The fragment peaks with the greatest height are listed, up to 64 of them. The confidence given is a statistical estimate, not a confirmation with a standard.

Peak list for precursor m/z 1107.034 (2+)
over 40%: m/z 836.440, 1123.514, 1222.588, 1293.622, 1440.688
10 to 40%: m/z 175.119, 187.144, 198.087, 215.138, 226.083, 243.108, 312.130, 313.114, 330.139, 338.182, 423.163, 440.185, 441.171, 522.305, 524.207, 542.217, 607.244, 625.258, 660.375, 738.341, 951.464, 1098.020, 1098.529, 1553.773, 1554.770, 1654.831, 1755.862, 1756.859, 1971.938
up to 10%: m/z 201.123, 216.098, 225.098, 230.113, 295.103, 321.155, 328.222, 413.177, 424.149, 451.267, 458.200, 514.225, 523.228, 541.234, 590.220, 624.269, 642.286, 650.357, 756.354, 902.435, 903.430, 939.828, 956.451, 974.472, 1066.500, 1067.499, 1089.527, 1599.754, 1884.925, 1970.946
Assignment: QNSQTTLFAVGDDWQAIYR (0.99)
Molecular formula: C98H145N27O32
Theoretical neutral mass: 2212.0549 Da
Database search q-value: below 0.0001
Precursor neutral mass: 2212.053 Da
Identified fragments: 175.119 = y1+ +R; 338.182 = y2+ +Y; 451.267 = y3+ +I; 522.305 = y4+ +A; 650.357 = y5+ +Q; 836.440 = y6+ +W; 951.464 = y7+ +D; 1066.500 = y8+ +D; 1123.514 = y9+ +G; 1222.588 = y10+ +V; 1293.622 = y11+ +A; 1440.688 = y12+ +F; 1553.773 = y13+ +L; 1654.831 = y14+ +T; 1755.862 = y15+ +T; 1970.946 = y17+ +SQ; 243.108 = b2+ +QN; 330.139 = b3+ +S; 458.200 = b4+ +Q; 321.155 = y2-NH3+; 225.098 = b2-H2O+; 226.083 = b2-NH3+; 312.130 = b3-H2O+; 313.114 = b3-NH3+; 440.185 = b4-H2O+; 441.171 = b4-NH3+; 541.234 = b5-H2O+; 542.217 = b5-NH3+; 642.286 = b6-H2O+; 756.354 = b7-NH3+; 902.435 = b8-H2O+; 903.430 = b8-NH3+; 974.472 = b9-NH3+; 1098.020 = p-H2O++; 1098.529 = p-NH3++; 187.144 = int. TL-CO; 198.087 = int. SQ-H2O; 215.138 = int. TL; 216.098 = int. SQ; 230.113 = int. QT; 1067.499 = y8+ 13C; 1554.770 = y13+ 13C; 1756.859 = y15+ 13C; 1971.938 = y17+ 13C

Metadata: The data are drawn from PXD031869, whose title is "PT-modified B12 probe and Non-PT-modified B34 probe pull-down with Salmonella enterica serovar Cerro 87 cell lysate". Material from Salmonella enterica subsp. enterica serovar Cerro was analysed. Sample conditions: strain: Cerro 87; material: cell lysate pull-down; medium: LB; treatment: PT-modified DNA probe B12 pull-down. Digestion: trypsin. The mass spectrometer was Q Exactive.